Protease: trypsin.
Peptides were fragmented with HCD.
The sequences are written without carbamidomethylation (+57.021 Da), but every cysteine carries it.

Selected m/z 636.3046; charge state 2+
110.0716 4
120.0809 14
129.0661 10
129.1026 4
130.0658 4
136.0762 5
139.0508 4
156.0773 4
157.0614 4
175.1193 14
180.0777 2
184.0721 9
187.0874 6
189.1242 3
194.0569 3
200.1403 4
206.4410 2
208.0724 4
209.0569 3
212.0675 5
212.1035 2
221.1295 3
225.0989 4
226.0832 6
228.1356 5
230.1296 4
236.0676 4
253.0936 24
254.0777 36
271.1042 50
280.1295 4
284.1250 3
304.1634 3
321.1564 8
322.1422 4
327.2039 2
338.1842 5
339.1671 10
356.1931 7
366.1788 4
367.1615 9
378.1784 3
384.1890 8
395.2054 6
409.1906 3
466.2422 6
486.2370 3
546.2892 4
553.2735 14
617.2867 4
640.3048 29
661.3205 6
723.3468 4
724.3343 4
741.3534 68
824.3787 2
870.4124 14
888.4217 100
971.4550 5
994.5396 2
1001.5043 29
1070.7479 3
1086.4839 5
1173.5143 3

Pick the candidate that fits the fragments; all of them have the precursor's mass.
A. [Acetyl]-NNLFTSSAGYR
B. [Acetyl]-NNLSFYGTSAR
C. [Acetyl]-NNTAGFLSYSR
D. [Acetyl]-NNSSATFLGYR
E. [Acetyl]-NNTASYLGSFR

Answer: A
Ion matches (b and y): 12 for A, 6 for B, 4 for C, 6 for D and 5 for E.

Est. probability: 99%
Peaks accounted for: y1 = 175.1193, y2 = 338.1842, y3 = 395.2054, y4 = 466.2422, y5 = 553.2735, y6 = 640.3048, y7 = 741.3534, y8 = 888.4217, y9 = 1001.5043, b1 = 157.0614, b2 = 271.1042, b3 = 384.1890, y2-17 = 321.1564, y3-17 = 378.1784, y7-18 = 723.3468, y7-17 = 724.3343, y8-18 = 870.4124, b2-18 = 253.0936, b2-17 = 254.0777, b3-18 = 366.1788, b3-17 = 367.1615, a1 = 129.0661, a3 = 356.1931, NL-28 internal = 200.1403, NL internal = 228.1356, immonium F = 120.0809, immonium Y = 136.0762